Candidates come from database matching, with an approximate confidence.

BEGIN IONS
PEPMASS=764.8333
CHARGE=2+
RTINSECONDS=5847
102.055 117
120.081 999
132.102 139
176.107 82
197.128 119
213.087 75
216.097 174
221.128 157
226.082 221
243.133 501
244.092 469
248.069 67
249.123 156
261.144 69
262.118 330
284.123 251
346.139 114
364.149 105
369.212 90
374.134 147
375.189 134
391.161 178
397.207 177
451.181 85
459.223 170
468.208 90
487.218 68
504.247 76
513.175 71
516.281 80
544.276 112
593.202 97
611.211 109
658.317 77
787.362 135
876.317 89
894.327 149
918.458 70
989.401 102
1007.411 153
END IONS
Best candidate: FTDSC[Carbamidomethyl]PDALFNEL
Posterior probability: 99%
Runners-up: nothing close
Calculated monoisotopic mass: 1527.6552 Da
Mass error: -2.0 ppm
Cleavages seen: 9 of 12
Taxon: Homo sapiens
What each peak is: y1 at 132.10, y2 at 261.14, y3 at 375.19, y8 at 918.46, b2 at 249.12, b3 at 364.15, b4 at 451.18, b5 at 611.21, b8 at 894.33, b9 at 1007.41, y2-H2O at 243.13, y4-H2O at 504.25, b3-H2O at 346.14, b5-H2O at 593.20, b8-H2O at 876.32, b9-H2O at 989.40, a2 at 221.13, internal PD at 213.09, internal NE-CO at 216.10, internal NE-H2O at 226.08, internal NE at 244.09, internal SC[Carbamidomethyl] at 248.07, internal FN at 262.12, internal PDA at 284.12, internal FNE at 391.16, internal PDAL at 397.21, internal PDALF at 544.28, internal PDALFN at 658.32, immonium E at 102.06, immonium F at 120.08

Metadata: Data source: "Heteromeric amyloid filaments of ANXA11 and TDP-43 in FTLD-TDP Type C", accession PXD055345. Organism of origin: Homo sapiens. Protease for the digest: chymotrypsin. Fragmentation by HCD; spectra measured on Q Exactive Plus.